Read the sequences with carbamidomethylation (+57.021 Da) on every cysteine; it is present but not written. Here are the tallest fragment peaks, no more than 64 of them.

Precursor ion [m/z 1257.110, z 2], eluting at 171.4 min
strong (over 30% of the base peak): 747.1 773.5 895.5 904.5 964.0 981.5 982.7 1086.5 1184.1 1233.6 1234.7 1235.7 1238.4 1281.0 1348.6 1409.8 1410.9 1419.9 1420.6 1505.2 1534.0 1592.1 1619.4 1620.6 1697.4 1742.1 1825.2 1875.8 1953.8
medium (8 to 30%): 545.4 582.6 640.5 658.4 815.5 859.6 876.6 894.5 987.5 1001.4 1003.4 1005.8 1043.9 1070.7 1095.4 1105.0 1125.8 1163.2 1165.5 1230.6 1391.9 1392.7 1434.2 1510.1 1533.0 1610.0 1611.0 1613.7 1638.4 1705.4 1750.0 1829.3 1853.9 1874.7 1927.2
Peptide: [Carbamyl]-SISDVLDMTVEDALSFFENIPK
P(correct): 0.90
Modified residues: carbamylation on the N-terminus
Molecular formula: C111H173N25O39S
Calculated monoisotopic mass: 2512.2043 Da
Matched intensity: 37%
Bonds covered: 10 of 21
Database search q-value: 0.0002
Organism: Bacillus subtilis
Order not fixed by the main ion series: S1-V5, T9-V10, F16-K22
Interpreted peaks:
545.4 b5
640.5 b6-H2O
658.4 b6
773.5 b7
876.6 a8 or y7-H2O
894.5 y7
904.5 b8
981.5 y8
987.5 b9-H2O
1086.5 b10-H2O
1165.5 y10
1233.6 b11
1234.7 b11 iso1
1281.0 y11
1348.6 b12
1391.9 y12-H2O or a13
1409.8 y12
1410.9 y12 iso1
1419.9 b13
1533.0 b14
1610.0 y14
1611.0 y14 iso1

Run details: The biological source of the sample is Bacillus subtilis subsp. subtilis str. 168. Recorded for this sample: strain: 168 trp+; material: cells; extract: Lys-C digest; method: LTQ Orbitrap Elite, CID. Precursor fragmentation: CID. Expect fragment mass errors of up to 0.5 m/z.